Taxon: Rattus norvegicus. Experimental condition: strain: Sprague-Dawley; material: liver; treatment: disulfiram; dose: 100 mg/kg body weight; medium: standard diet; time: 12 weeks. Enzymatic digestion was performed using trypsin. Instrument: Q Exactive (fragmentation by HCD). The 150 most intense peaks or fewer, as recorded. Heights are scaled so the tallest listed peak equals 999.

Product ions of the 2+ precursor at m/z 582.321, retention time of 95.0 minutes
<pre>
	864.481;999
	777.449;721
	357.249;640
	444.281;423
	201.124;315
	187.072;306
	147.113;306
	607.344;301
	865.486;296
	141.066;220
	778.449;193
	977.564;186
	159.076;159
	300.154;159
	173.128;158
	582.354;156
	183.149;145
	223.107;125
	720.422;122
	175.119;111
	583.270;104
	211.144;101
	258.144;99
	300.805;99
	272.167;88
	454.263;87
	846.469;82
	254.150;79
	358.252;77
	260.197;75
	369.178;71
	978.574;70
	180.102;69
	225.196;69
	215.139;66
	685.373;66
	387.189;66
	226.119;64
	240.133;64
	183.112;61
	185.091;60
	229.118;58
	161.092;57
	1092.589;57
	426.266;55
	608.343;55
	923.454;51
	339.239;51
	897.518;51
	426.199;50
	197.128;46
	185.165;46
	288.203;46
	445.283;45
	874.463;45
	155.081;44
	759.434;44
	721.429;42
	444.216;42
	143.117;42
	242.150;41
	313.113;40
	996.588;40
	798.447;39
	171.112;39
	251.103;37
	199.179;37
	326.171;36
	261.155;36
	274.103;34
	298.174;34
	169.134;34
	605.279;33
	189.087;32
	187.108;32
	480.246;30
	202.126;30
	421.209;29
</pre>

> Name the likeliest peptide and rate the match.
ADLSGLYSPIK
Probability: 99%

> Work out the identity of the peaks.
143.117,int GL-CO
147.113,y1
159.076,a2
171.112,int GL
173.128,int LS-CO
183.112,int LS-H2O
183.149,int PI-CO
185.091,int SP
187.072,b2
201.124,int LS
202.126,int LS M+1
211.144,int PI
223.107,int YS-CO
229.118,int DL
240.133,int LSG-H2O
251.103,int YS
258.144,int LSG
260.197,y2
298.174,int SPI
300.154,b3
339.239,y3-H2O
357.249,y3
358.252,y3 M+1
369.178,b4-H2O
387.189,b4
421.209,int SGLY
426.199,b5-H2O
426.266,y4-H2O
444.281,y4
445.283,y4 M+1
607.344,y5
608.343,y5 M+1
720.422,y6
721.429,y6 M+1
759.434,y7-H2O
777.449,y7
778.449,y7 M+1
846.469,y8-H2O
864.481,y8
865.486,y8 M+1
977.564,y9
978.574,y9 M+1
1092.589,y10

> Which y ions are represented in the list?
y1, y2, y3, y4, y5, y6, y7, y8, y9 and y10.

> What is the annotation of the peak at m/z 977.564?
The ion at m/z 977.564 is y9, corresponding to the last 9 residues (LSGLYSPIK), charge 1+.

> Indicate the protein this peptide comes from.
Apolipoprotein B-100 (Apob, Q7TMA5), residues 1982 to 1992.